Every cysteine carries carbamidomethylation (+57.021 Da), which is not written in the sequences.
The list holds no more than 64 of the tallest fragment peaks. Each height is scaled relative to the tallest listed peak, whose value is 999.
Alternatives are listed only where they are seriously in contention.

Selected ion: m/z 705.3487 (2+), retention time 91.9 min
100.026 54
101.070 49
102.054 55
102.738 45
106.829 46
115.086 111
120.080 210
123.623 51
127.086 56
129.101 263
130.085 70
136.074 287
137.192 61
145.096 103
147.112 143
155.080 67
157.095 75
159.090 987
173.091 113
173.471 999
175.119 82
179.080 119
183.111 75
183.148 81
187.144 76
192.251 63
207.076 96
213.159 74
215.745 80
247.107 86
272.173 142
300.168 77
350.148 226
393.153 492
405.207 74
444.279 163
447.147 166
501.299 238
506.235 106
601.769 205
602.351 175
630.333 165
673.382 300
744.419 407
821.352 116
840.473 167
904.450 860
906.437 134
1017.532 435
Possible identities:
1. [+43.0058]-YWLCAATGPSIK (0.80)
Observed mass: 1408.683 Da
Labelled peaks: y1+ at 147.112 | y4+ at 444.279 | y5+ at 501.299 | y6+ at 602.351 | y7+ at 673.382 | y8+ at 744.419 | y9+ at 904.450 | y10+ at 1017.532 | b1+ at 207.076 | b2+ at 393.153 | b3+ at 506.235 | y1-H2O+ at 129.101 | y1-NH3+ at 130.085 | a1+ at 179.080 | int GP-CO at 127.086 | int AT-CO at 145.096 | int GP at 155.080 | int AT at 173.091 | int WL-CO at 272.173 | int WL at 300.168 | immonium Y at 136.074 | immonium W at 159.090

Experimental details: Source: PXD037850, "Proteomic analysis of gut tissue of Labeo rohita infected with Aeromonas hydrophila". The material is from Labeo rohita. Sample conditions: material: intestine tissue; treatment: vehicle (PBS injection); time: 48 hours post infection. Proteins were cut into peptides with trypsin. These are HCD spectra acquired on Orbitrap Fusion.